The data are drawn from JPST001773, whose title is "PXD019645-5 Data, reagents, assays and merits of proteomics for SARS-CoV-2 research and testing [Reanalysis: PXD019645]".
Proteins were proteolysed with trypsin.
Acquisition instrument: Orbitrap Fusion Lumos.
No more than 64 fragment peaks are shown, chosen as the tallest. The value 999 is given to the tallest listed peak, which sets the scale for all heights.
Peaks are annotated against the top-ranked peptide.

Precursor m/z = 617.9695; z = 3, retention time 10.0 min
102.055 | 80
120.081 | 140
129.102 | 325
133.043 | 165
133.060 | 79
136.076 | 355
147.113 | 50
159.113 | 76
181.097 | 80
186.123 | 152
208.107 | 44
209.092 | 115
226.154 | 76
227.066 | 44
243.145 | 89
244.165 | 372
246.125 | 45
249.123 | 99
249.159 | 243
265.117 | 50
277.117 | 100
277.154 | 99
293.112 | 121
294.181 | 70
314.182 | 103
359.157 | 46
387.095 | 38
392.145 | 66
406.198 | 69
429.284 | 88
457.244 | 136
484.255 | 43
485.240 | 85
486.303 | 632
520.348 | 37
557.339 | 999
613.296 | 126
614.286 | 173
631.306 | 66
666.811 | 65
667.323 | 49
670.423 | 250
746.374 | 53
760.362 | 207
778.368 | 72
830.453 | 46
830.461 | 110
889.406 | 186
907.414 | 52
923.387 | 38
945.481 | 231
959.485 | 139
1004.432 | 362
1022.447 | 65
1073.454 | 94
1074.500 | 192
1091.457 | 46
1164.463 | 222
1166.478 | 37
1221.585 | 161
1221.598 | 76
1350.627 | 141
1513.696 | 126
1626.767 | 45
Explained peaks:
- 557.339: y6
- 486.303: y5
- 244.165: y2
- 1004.432: b8-H2O
- 136.076: immonium Y
- 129.102: y1-H2O
- 670.423: y7
- 249.159: internal LY-CO
- 945.481: y9
- 1164.463: b9-H2O
- 760.362: b6-H2O
- 889.406: b7-H2O
- 614.286: b5-NH3
- 133.043: immonium C(cam)
- 186.123: internal GK
- 1350.627: y12
- 120.081: immonium F
- 1513.696: y13
- 613.296: b5-H2O
- 293.112: internal YE
- 209.092: b2-NH3
- 314.182: internal AGGK
- 277.117: internal EF
- 249.123: internal EF-CO
- 277.154: internal LY
- 243.145: internal GGK
- 429.284: y4
- 485.240: b4-NH3
- 102.055: immonium E
- 1221.598: y11
- 226.154: y2-H2O
- 778.368: b6
- 406.198: internal LYE
- 392.145: internal FED
- 631.306: b5
- 666.811: y12-H2O^2
- 1022.447: b8
- 907.414: b7
- 265.117: internal YE-CO
- 147.113: y1
- 830.453: y8
- 1626.767: y14
- 208.107: b2-H2O
- 484.255: b4-H2O
Shortlist:
1. QPLYEFEDC[Carbamidomethyl]LAGGKPK	99%
Molecular formula: C83H126N20O26S | Error: -0.3 ppm | Share of listed intensity explained: 82% | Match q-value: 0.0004 | Measured neutral mass: 1850.887 Da